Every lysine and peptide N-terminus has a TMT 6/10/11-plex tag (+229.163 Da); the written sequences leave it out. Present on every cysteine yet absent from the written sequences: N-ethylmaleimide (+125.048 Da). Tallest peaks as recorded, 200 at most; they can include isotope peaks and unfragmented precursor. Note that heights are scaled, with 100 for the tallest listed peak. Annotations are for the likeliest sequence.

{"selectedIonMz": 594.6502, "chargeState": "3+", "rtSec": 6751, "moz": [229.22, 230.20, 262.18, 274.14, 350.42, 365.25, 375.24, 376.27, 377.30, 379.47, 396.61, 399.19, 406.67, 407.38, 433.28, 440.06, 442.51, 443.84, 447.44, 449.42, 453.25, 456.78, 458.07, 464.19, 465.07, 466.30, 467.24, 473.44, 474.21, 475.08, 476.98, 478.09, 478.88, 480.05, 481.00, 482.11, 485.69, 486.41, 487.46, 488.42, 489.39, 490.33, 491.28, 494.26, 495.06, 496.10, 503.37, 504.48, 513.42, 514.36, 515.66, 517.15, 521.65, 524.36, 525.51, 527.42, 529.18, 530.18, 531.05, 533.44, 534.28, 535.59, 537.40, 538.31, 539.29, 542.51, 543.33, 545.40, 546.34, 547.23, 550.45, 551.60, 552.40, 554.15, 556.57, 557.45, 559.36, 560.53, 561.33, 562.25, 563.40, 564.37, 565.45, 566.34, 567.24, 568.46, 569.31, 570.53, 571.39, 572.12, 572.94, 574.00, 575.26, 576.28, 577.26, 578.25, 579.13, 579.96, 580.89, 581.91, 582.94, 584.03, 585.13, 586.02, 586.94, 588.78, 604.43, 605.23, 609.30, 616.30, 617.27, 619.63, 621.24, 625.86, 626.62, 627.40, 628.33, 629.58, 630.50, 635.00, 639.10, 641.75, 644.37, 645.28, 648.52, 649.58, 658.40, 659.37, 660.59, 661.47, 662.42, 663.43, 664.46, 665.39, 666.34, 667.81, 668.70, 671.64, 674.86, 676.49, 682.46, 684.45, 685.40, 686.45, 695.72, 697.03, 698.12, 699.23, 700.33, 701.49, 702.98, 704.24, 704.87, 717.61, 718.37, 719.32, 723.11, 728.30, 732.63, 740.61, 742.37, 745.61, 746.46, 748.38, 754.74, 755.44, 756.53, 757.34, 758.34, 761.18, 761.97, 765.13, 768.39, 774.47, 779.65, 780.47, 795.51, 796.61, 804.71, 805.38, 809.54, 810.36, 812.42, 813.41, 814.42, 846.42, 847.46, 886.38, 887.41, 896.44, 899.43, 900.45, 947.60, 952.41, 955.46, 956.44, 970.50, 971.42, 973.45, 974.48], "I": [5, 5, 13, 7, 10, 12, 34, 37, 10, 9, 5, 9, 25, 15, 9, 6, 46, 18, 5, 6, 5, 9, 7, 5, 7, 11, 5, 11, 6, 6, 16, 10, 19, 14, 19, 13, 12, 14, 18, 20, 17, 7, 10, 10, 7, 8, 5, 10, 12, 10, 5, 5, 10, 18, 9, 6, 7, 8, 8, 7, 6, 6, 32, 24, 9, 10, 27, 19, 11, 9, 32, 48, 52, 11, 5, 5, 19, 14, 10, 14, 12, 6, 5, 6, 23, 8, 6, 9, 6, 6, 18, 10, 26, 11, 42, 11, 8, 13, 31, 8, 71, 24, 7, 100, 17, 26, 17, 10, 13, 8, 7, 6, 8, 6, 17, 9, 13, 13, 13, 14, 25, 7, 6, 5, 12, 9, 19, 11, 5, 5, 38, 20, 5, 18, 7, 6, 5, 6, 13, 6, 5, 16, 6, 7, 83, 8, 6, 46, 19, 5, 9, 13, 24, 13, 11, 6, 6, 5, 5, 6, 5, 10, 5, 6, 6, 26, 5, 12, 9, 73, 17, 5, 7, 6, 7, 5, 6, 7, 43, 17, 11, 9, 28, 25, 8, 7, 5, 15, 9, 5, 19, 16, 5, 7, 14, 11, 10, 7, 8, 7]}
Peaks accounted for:
262.18  y2 +SR
375.24  y3 +L
488.42  y4 +L
575.26  y5 +S
662.42  y6 +S
809.54  y7 +F
896.44  y8 +S
513.42  y9^2 +E
559.36  b2 +CT
658.40  b3 +V
757.34  b4 +V
886.38  b5 +E
973.45  b6 +S
487.46  b6^2
604.43  b8^2 +FS
761.18  b11^2 +SLL
804.71  b12^2 +S
576.28  y5 13C
659.37  b3 13C
663.43  y6 13C
887.41  b5 13C
Peptide call: CTVVESFSSLLSR (0.90)
Calculated mass: 1780.9232 Da
Protein match: Tetratricopeptide repeat protein 39B (Ttc39b, Q8BYY4)
Protein positions: 145-157
Precursor neutral mass: 1780.929 Da

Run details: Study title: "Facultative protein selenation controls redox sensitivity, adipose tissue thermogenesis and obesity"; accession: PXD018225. This one is from Mus musculus. The protease used was trypsin. MS/MS on LTQ Orbitrap Velos, fragmentation by CID. Fragment masses are of low resolution, good to about 0.5 m/z.